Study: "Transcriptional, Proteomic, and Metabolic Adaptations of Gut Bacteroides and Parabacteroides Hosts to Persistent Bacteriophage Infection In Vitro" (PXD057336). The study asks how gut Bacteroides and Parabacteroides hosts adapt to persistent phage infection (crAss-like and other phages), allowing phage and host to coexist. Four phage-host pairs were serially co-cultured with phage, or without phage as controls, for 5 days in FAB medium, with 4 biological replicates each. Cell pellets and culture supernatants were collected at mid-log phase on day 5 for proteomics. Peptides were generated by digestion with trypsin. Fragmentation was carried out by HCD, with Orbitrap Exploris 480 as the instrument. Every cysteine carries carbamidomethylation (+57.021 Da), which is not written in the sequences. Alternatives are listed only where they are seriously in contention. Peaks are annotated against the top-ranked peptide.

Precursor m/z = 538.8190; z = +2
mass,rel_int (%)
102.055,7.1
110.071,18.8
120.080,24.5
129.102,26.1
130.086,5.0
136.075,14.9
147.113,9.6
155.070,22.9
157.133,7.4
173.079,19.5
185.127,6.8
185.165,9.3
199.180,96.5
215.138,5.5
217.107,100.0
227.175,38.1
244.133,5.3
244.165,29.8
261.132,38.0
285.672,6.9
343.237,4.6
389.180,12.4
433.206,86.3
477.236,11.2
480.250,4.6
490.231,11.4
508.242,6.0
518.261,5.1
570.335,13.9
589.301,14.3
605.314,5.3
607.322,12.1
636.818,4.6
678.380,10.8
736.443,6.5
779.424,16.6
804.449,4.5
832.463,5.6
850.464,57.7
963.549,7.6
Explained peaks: y1 +K 147.113, y2 +P 244.165, y3 +V 343.237, y6 +ATY 678.380, y7 +T 779.424, y8 +A 850.464, y9 +I 963.549, b2 +LI 227.175, y1-H2O 129.102, y1-NH3 130.086, a2 199.180, immonium Y 136.075
Putative peptide: LIATATYVPK
Confidence: firm
Competing matches: none found
Calculated monoisotopic mass: 1075.6277 Da | Mass error: -4.0 ppm | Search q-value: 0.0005